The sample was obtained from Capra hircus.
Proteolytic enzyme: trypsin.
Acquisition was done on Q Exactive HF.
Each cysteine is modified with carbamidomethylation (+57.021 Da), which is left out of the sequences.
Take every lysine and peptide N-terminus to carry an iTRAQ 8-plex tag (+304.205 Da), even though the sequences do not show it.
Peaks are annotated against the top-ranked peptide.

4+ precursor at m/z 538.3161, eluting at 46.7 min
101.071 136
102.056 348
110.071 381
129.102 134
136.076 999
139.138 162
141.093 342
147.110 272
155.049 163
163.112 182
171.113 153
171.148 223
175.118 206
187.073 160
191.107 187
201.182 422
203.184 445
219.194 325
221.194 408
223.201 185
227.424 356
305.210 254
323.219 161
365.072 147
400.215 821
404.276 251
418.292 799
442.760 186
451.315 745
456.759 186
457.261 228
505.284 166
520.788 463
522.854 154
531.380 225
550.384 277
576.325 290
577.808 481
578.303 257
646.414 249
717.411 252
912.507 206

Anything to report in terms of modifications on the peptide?
No modifications to list.

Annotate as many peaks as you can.
451.32 -> y1 +K, 550.38 -> y2 +V, 404.28 -> b1 +V, 400.22 -> b4 2+ +HEE, 912.51 -> b5 +L, 456.76 -> b5 2+, 520.79 -> b6 2+ +Q, 577.81 -> b7 2+ +N, 101.07 -> imm(Q), 102.06 -> imm(E), 110.07 -> imm(H), 136.08 -> imm(Y), 305.21 -> cleaved tag

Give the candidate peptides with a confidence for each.
#1 VHEELQNLGLYVK (confidence 0.99)

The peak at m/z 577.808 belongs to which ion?
The peak at m/z 577.808 is the ion b7 2+, which here means the first 7 residues (VHEELQN), charge 2+.

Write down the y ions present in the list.
y1 and y2.

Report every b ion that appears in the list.
b1, b4, b5, b6 and b7.

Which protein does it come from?
Neutral alpha-glucosidase AB (GANAB, A0A452FP43), residues 501 to 513 (not unique: other genes encoding it, 2).